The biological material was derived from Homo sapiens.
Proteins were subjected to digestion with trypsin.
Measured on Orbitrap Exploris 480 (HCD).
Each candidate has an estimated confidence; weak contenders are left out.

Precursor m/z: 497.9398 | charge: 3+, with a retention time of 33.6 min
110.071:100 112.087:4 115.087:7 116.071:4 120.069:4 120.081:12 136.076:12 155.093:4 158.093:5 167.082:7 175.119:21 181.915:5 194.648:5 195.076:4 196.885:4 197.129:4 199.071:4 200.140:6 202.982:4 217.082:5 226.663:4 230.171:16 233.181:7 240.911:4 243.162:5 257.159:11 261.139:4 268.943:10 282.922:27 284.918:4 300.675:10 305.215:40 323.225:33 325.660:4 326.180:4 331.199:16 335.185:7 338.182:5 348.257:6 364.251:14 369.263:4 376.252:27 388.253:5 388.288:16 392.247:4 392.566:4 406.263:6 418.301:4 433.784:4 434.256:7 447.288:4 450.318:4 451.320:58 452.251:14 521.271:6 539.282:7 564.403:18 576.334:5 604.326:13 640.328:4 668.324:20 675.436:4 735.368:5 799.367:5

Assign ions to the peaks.
intact tag (305.215), y1 (451.320), b1 (452.251), b2-H2O (521.271), b2 (539.282), y2 (564.403), b3-CH4SO (604.326), a3 (640.328), b3 (668.324), y3-H2O (675.436), b4-CH4SO (735.368), b4 (799.367)

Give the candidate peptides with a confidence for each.
[TMTpro]-M[Oxidation]SEMELK[TMTpro] - 0.99

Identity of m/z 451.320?
The signal at m/z 451.320 is annotated y1: the last residue (K), charge 1+.

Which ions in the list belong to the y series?
y1 and y2.